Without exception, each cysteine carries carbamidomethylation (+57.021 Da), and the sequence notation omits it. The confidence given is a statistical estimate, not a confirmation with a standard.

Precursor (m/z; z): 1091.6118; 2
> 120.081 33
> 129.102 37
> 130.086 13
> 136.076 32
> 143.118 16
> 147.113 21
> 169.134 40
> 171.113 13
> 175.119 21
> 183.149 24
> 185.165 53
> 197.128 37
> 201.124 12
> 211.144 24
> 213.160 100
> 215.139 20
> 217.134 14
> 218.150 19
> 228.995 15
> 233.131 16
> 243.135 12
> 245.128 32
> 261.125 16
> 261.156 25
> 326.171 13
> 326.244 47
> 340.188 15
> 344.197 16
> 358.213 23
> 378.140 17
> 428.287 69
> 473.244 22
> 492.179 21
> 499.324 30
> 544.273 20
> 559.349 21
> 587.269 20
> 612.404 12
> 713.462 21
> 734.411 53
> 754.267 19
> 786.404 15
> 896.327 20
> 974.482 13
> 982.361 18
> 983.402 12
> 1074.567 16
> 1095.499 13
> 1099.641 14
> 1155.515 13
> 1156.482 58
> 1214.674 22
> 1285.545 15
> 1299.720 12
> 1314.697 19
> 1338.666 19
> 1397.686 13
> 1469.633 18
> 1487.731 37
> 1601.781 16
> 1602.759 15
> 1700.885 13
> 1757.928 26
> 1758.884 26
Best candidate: VLIVGGGDSAVDW(ox)ALTLAPIAK
Reliability: 70%
Observed mass: 2181.209 Da
Fragment matches:
ion	m/z
y1-H2O	129.10
y1-NH3	130.09
y1	147.11
a2	185.17
y2-NH3	201.12
b2	213.16
y2	218.15
b3	326.24
y4	428.29
y5	499.32
y6	612.40
y7	713.46
y11	1214.67
b14-H2O	1338.67
y17	1700.89

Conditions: Sample conditions: organism: Metallosphaera javensis and Candidatus Micrarchaeota ARM-1; material: whole cells; treatment: co-culture with symbiont ARM-1. Cleavage enzyme: trypsin. Tandem mass spectra were obtained on Orbitrap Exploris 480 by means of HCD fragmentation.